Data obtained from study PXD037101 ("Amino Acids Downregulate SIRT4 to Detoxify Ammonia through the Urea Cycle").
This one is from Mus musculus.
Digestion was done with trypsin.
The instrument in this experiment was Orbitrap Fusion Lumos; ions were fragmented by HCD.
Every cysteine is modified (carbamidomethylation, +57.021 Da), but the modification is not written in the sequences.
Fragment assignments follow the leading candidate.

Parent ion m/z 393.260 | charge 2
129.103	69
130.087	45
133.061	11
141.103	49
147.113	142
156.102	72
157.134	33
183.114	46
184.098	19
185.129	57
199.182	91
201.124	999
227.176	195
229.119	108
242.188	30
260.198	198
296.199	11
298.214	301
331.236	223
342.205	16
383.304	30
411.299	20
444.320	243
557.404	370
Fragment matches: y1 at 147.11 | y2 at 260.20 | y3 at 331.24 | y4 at 444.32 | y5 at 557.40 | b2 at 229.12 | b3 at 342.21 | y1-H2O at 129.10 | y1-NH3 at 130.09 | y2-H2O at 242.19 | a2 at 201.12 | int(LA-CO) at 157.13 | int(LA) at 185.13 | int(II-CO) at 199.18 | int(II) at 227.18 | int(ILA) at 298.21 | int(IILA) at 411.30
Best match: DIILALK
How sure: 99%
PTMs: none | Calculated mass: 784.5058 Da | Matched intensity: 93% | Backbone bonds with an ion: 5 of 6 | Species: Mus musculus